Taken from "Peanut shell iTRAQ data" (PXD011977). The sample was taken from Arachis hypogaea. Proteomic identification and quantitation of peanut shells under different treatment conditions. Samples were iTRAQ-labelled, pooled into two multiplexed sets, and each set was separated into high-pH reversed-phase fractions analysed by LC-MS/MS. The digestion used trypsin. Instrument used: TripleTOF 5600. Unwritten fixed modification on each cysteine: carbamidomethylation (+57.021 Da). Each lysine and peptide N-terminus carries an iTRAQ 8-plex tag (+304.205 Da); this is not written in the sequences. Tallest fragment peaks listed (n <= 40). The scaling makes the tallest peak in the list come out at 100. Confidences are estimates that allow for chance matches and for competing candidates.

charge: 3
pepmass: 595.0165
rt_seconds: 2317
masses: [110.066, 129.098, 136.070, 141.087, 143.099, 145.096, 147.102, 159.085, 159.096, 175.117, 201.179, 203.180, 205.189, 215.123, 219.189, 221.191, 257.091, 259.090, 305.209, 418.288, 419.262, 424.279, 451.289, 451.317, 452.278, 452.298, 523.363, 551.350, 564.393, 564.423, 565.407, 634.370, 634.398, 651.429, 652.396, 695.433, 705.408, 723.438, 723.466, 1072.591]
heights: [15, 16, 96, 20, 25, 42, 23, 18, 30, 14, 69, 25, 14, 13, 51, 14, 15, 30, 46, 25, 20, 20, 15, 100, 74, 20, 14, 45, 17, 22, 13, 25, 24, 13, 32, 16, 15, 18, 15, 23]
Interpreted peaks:
ion	m/z
y1 +K	451.32
y2 +L	564.39
b1 +F	452.28
b2 +V	551.35
b3 +T	652.40
b4 +A	723.44
b3-18	634.40
a1	424.28
a2	523.36
a4	695.43
Peptide matches:
#1 FVTAYGEFLK 0.99
Theoretical neutral mass: 1782.0177 Da
Mass error: +5.6 ppm
Backbone bonds with an ion: 6 of 9
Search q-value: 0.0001
Observed mass: 1782.028 Da
Residues the ladder does not order: Y5-F8